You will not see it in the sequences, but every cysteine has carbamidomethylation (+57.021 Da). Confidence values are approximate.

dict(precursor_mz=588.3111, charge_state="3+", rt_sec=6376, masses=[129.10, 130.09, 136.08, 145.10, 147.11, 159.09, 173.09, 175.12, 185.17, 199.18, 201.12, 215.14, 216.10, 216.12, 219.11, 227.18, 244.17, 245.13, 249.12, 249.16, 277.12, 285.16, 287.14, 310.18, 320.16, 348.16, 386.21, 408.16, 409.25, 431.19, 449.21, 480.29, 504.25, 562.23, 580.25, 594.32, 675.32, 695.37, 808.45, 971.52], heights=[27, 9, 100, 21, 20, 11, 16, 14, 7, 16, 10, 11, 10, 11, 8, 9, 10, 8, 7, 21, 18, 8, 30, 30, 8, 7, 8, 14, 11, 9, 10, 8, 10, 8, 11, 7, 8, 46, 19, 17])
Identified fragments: y1-H2O 129.10; y1-NH3 130.09; imm. Y 136.08; a2 145.10; y1 147.11; b2 173.09; int. IT 215.14; int. TN 216.10; int. AF 219.11; int. ML 245.13; int. FE-CO 249.12; int. FE 277.12; int. NAV 285.16; int. TNA 287.14; y2 310.18; b3 320.16; int. AFE 348.16; int. TNAV 386.21; int. FEM 408.16; y3 409.25; b4-H2O 431.19; b4 449.21; y4 480.29; b5-H2O 562.23; b5 580.25; y5 594.32; b6-H2O 675.32; y6 695.37; y7 808.45; y8 971.52
Peptide call: TAFEMLVYITNAVYK - 99%
Formula: C83H127N17O23S; Calculated mass: 1761.9011 Da; Precursor mass error: +5.9 ppm; Share of listed intensity explained: 81%; Bond coverage: 12 of 14; Protein match: Putative hydroxylamine oxidoreductase hao (hao, Q1Q7J1); Stretches of unproven order: T1-A2, L6-V7

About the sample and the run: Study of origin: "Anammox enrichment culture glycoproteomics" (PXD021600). Species listed for the study: Candidatus Kuenenia stuttgartensis and Candidatus Brocadia sapporoensis. The sample: material: enrichment culture biomass. enzyme=trypsin. Acquisition: HCD on Q Exactive.